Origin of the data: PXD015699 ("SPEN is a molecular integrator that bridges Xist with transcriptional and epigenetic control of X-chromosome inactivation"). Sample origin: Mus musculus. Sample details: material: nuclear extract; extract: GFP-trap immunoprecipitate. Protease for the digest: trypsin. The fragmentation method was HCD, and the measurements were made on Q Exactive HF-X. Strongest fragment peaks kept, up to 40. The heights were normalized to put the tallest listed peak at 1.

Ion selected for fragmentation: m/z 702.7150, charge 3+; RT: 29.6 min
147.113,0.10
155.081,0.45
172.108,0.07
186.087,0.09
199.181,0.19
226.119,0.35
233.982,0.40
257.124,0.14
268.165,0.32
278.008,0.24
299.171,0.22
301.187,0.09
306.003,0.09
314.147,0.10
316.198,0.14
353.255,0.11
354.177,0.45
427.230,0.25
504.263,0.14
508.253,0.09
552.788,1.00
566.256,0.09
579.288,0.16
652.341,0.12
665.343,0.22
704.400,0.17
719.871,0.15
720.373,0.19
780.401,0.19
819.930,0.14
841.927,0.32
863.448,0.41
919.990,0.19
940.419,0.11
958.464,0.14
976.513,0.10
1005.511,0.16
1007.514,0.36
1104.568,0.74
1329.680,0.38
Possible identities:
1. GPLLSTVSQTQGHTAAQKGPK (confidence 90%)
Modified residues: none
Formula: C90H152N28O30
Matched intensity: 22%
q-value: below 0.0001
From protein: Kinesin-like protein KIFC1 (Kifc1, Q9QWT9)
Protein's organism: Mus musculus
Peak labels: y1 (147.113), b2 (155.081), b3 (268.165), y3 (301.187), y14++ (719.871), y14++ M+1 (720.373), y16++ (819.930), y17++ (863.448), y18++ (919.990)